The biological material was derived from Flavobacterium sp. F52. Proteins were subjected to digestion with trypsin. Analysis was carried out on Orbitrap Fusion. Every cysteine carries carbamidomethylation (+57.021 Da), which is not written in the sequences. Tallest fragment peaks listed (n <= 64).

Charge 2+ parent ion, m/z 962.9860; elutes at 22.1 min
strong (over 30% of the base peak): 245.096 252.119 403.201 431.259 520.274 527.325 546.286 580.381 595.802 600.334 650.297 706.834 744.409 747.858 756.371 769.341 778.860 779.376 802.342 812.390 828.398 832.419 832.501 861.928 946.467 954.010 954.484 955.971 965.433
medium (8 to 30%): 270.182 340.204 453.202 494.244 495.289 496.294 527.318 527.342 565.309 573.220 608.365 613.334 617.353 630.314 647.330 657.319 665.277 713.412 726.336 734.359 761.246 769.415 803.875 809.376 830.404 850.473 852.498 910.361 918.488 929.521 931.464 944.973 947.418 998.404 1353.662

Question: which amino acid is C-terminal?
Lysine (K).

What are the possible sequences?
GLVVGSISHDQNATDQVGK (prob. 0.99)

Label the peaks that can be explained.
270.182: b3; 431.259: y4; 495.289: b6-H2O; 546.286: y5; 608.365: b7-H2O; 630.314: y6-NH3; 647.330: y6; 650.297: y12 2+; 706.834: y13 2+; 713.412: b8; 747.858: b15 2+; 778.860: y15 2+; 828.398: y16 2+; 832.419: y8; 850.473: b9; 954.484: p-NH3 2+

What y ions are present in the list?
y4, y5, y6, y8, y12, y13, y15 and y16.

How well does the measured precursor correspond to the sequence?
The error is -3.9 ppm relative to the theoretical m/z of 962.9898.

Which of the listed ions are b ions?
b3, b8, b9 and b15.